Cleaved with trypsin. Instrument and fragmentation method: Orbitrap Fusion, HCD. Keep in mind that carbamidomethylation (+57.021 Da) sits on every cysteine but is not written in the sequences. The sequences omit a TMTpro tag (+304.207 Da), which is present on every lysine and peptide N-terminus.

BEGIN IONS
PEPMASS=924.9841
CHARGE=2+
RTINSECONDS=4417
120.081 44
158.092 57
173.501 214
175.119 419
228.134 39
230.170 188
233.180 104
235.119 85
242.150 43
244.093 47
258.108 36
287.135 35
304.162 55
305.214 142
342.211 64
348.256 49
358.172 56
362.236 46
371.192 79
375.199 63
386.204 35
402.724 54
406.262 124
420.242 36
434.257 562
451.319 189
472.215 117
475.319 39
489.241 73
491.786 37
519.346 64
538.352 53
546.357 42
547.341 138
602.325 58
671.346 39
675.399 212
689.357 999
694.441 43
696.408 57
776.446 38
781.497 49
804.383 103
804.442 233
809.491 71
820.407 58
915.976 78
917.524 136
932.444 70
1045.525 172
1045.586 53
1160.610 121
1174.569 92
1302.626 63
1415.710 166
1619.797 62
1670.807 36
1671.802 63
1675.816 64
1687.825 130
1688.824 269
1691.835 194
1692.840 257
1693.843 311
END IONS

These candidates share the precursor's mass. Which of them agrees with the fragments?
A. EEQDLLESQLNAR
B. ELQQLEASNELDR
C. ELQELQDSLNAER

The peptide is ELQELQDSLNAER (C). A count of matched b and y ions gives 3 for A, 9 for B and 19 for C.

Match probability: 99%
What each peak is:
158.092 y1-NH3
175.119 y1
228.134 internal LN
242.150 internal LQ
244.093 internal QD
258.108 internal QE
287.135 y2-NH3
304.162 y2
305.214 tag ion
358.172 y3-NH3
371.192 internal LQE
375.199 y3
386.204 internal SLNA
406.262 a1
434.257 b1
472.215 y4-NH3
489.241 y4
519.346 a2
547.341 b2
602.325 y5
671.346 y6-H2O
675.399 b3
689.357 y6
776.446 a4
804.383 y7
804.442 b4
915.976 p-H2O 2+
917.524 b5
932.444 y8
1045.525 y9
1045.586 b6
1160.610 b7
1174.569 y10
1302.626 y11
1415.710 y12